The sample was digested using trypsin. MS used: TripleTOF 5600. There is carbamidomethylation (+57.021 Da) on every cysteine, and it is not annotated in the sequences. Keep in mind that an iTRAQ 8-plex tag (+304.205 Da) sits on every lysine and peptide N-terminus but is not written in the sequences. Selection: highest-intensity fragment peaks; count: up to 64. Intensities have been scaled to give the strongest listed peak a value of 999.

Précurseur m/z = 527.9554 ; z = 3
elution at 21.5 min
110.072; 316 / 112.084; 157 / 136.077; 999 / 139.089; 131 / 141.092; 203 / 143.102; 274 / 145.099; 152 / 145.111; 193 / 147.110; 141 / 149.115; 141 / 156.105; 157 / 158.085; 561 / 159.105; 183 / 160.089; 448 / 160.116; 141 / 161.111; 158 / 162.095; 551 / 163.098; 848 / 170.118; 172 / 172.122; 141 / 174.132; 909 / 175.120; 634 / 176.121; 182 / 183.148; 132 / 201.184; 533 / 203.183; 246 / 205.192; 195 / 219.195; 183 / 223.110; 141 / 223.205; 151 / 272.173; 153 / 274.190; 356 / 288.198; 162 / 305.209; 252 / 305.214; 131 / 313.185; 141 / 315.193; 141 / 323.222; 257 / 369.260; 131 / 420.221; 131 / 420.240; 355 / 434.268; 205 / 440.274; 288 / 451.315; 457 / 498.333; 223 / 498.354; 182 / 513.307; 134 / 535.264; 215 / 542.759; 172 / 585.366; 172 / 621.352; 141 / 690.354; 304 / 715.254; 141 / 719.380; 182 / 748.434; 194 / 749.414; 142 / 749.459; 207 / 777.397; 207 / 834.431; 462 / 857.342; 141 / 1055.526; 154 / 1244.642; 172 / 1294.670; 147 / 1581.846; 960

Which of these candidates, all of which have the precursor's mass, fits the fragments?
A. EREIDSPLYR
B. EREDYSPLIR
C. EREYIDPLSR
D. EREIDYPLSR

Answer: B
A count of matched b and y ions gives 1 for A, 8 for B, 1 for C and 1 for D.

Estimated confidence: probable, 95%
Assignments: imm(Y) = 136.077, y1 = 175.120, y1+i = 176.121, y2 = 288.198, whole tag = 305.209, y4 = 498.333, b6^2 = 542.759, y5 = 585.366, y6 = 748.434, b4 = 834.431, b8 = 1294.670, precursor = 1581.846